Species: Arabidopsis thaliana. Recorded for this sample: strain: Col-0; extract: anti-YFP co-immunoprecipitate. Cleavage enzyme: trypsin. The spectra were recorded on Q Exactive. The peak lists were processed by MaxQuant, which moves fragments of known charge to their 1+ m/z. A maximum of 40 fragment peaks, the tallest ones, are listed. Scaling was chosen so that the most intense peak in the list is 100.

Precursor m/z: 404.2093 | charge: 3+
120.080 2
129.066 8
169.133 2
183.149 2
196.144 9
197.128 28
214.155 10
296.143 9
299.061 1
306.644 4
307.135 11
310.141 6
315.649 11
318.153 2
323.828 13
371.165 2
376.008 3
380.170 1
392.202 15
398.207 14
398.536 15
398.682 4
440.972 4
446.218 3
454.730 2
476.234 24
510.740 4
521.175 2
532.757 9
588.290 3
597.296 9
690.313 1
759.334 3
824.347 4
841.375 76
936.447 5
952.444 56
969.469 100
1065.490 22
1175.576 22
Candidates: unknown
Precursor neutral mass: 1209.606 Da